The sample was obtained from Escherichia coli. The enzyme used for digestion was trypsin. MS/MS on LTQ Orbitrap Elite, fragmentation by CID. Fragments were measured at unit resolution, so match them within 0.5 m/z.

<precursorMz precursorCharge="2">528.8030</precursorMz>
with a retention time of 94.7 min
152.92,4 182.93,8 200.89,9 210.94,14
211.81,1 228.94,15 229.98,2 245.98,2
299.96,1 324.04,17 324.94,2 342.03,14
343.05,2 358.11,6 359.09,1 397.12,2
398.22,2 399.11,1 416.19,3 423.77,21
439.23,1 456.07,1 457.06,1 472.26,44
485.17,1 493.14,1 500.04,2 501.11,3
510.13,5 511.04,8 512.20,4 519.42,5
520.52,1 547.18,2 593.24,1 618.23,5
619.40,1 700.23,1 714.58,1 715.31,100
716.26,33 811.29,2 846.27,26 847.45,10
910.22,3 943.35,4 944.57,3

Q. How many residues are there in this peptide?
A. Residue count: 10.

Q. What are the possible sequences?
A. LPMPAMAVVK
Assignment confidence: 99%

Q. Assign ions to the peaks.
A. {"a2": 182.93, "b2": 210.94, "y2-NH3": 228.94, "y2": 245.98, "b3-H2O": 324.04, "b3": 342.03, "y7^2+": 358.11, "y4": 416.19, "y8^2+": 423.77, "y9^2+": 472.26, "b5": 510.13, "y6": 618.23, "y6 13C": 619.40, "y7": 715.31, "y7 13C": 716.26, "b8": 811.29, "y8": 846.27, "y8 13C": 847.45, "b9": 910.22, "y9": 943.35}